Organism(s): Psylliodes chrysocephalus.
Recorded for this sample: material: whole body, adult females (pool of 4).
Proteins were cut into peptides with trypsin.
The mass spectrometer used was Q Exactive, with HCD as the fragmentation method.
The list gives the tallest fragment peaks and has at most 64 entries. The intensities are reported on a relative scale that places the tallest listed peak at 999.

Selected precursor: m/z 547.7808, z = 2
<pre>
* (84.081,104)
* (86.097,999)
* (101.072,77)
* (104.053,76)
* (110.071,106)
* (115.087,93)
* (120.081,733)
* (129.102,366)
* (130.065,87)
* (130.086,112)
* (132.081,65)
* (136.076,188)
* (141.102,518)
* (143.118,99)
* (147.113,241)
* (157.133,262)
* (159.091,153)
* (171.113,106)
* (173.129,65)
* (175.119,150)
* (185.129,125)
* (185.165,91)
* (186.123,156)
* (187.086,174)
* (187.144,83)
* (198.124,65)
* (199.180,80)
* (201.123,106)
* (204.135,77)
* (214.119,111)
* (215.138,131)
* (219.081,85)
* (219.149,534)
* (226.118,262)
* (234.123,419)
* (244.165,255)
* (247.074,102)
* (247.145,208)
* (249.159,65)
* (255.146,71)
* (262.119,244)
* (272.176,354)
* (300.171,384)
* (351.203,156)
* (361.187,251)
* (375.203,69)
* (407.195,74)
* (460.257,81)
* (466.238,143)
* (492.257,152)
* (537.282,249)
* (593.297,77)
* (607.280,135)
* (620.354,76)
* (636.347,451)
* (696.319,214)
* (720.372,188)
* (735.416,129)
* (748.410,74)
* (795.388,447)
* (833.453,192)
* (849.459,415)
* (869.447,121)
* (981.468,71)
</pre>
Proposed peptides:
#1 LWVTEDFGK [0.99]
Mods: none | Chemical formula: C52H75N11O15 | Monoisotopic mass: 1093.5444 Da | Precursor error: +2.4 ppm | Matched intensity: 36% | Cleavages seen: 6 of 8 | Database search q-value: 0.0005 | From protein: Sortilin-related receptor (PSYICH_LOCUS3696, A0A9P0CM53) | Protein positions: 212-220 | Precursor neutral mass: 1093.547 Da
Fragment annotation:
147.113,y1
204.135,y2
351.203,y3
696.319,y6
795.388,y7
981.468,y8
300.171,b2
129.102,y1-18
130.086,y1-17
186.123,y2-18
272.176,a2
84.081,immonium K-17
86.097,immonium L/I
120.081,immonium F
159.091,immonium W
Likely interfering peptide: FVNVVASFGR/2 at m/z 548.30, with y1 175.119, b2 247.145, b3 361.187, b4 460.257, y4 466.238, y6 636.347, y7 735.416, y8 849.459